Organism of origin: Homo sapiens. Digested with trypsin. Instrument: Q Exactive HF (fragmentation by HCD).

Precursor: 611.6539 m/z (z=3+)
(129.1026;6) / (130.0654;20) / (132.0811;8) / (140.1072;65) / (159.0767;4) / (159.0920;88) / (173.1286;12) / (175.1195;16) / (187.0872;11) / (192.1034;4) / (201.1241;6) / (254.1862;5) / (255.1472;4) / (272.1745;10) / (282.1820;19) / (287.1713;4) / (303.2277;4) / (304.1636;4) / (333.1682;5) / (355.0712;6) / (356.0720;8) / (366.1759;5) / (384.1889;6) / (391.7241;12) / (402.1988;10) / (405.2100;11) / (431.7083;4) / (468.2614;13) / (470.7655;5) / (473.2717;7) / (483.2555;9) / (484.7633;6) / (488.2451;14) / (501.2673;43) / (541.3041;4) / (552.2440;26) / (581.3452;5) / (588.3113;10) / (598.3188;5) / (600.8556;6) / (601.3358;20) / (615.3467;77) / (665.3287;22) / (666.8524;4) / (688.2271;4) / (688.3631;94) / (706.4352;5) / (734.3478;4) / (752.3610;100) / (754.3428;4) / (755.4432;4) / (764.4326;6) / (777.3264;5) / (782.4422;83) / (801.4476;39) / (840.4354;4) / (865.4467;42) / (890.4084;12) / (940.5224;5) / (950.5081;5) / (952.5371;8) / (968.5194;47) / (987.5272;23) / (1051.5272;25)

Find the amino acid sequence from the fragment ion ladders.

Precursor (3+) at m/z 611.6539: neutral mass 1831.940 Da.

Here is the y series, read from the C-terminus and starting from water plus a proton (19.018):
y1 175.1195: +156.1017 = R
y2 304.1636: +129.0441 = E
y3 405.2100: +101.0464 = T
y4 552.2440: +147.0340 = M(+15.99)
y5 665.3287: +113.0847 = L/I
y6 752.3610: +87.0323 = S
y7 865.4467: +113.0857 = L/I
y8 1051.5272: +186.0805 = W
MH+ exceeds the last y ion by 781.42, corresponding to a gap that this step does not resolve

b series | from N-terminus | start H+ (1.007):
b? 287.1713: +286.1640 = a gap that this step does not resolve
b? 402.1988: +115.0275 = D
b? 501.2673: +99.0685 = V
b? 598.3188: +97.0515 = P
b? 782.4422: +184.1234 = a gap that could be A + L/I
b? 968.5194: +186.0772 = W

Result: <gap 286.1640>DVP<gap 184.1234>WLSLM[Oxidation]TER, incomplete where a mass is shown. L stands for leucine or isoleucine, which have the same mass.

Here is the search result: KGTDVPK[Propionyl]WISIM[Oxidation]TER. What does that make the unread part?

KGT weighs 286.164, for the gap of 286.1640.
K[Propionyl] weighs 184.121, for the gap of 184.1234.
Its calculated mass is 1831.950 Da, and the precursor gives 1831.940.

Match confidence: 90%
Fragment assignments: 159.0767 internal GT; 159.0920 Imm-W; 173.1286 internal IS-CO; 175.1195 y_1; 201.1241 internal IS; 254.1862 internal PK[Propionyl]-CO; 282.1820 internal PK[Propionyl]; 287.1713 b_3; 304.1636 y_2; 333.1682 y_5 2+; 384.1889 b_4-H2O; 391.7241 b_7 2+; 402.1988 b_4; 405.2100 y_3; 468.2614 internal PK[Propionyl]W; 473.2717 a_5; 483.2555 b_5-H2O; 484.7633 b_8 2+; 488.2451 y_4-CH4SO; 501.2673 b_5; 541.3041 b_9 2+; 552.2440 y_4; 581.3452 internal PK[Propionyl]WI; 598.3188 b_6; 665.3287 y_5; 666.8524 y_10 2+; 688.3631 y_6-CH4SO; 734.3478 y_6-H2O; 752.3610 y_6; 764.4326 b_7-H2O; 782.4422 b_7; 801.4476 y_7-CH4SO; 865.4467 y_7; 940.5224 a_8; 950.5081 b_8-H2O; 968.5194 b_8; 987.5272 y_8-CH4SO; 1051.5272 y_8